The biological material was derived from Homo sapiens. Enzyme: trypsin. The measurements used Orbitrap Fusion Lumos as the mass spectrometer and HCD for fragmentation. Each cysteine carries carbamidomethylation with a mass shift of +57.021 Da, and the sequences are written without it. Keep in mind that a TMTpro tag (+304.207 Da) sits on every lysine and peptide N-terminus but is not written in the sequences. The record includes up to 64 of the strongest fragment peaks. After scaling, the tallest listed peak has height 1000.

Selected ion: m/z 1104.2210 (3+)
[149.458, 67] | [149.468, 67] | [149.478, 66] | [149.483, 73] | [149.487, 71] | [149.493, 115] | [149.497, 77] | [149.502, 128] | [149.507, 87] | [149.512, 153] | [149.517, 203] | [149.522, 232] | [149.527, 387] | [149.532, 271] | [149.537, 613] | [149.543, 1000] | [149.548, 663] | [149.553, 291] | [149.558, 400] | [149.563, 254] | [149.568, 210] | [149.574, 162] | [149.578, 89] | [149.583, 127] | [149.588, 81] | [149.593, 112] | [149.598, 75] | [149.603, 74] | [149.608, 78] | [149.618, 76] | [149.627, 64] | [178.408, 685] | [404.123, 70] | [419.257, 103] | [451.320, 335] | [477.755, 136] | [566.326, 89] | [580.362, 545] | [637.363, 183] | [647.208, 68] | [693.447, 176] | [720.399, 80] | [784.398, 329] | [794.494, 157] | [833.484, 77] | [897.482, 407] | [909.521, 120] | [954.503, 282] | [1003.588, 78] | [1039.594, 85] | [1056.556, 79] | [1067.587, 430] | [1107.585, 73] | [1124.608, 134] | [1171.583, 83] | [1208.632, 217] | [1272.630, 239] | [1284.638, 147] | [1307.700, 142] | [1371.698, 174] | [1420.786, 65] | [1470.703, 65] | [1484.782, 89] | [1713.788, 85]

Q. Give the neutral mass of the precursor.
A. 3309.641 Da = 3 × (m/z − 1.00728).

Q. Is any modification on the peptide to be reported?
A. Yes; oxidation on M4 and oxidation on M20.

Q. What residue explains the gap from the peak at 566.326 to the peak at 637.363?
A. The match is alanine (A): gap 71.037, residue mass 71.037.

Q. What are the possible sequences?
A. NFAM(ox)IGLGCGEGGEIIVTDM(ox)DTIEK
Probability: 0.99
Other candidates: none in contention

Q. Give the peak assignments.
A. 404.123 = int GCGE, 419.257 = b1+, 451.320 = y1+, 566.326 = b2+, 580.362 = y2+, 637.363 = b3+, 693.447 = y3+, 720.399 = b4-CH4SO+, 784.398 = b4+, 794.494 = y4+, 833.484 = b5-CH4SO+, 897.482 = b5+, 909.521 = y5+, 954.503 = b6+, 1003.588 = b7-CH4SO+, 1039.594 = a7+, 1056.556 = y6+, 1067.587 = b7+, 1107.585 = b8-NH3+, 1124.608 = b8+, 1171.583 = y7+, 1208.632 = y8-CH4SO+, 1272.630 = y8+, 1284.638 = b9+, 1307.700 = y9-CH4SO+, 1371.698 = y9+, 1420.786 = y10-CH4SO+, 1470.703 = b11+, 1484.782 = y10+, 1713.788 = b14+

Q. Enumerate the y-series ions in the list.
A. y1, y2, y3, y4, y5, y6, y7, y8, y9 and y10.

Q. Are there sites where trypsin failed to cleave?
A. There are none.

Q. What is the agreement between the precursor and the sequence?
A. Calculation gives m/z 1104.2215, hence an error of -0.5 ppm.

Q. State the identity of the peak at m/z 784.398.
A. The signal at m/z 784.398 is annotated b4+: the first 4 residues (NFAM), charge 1+.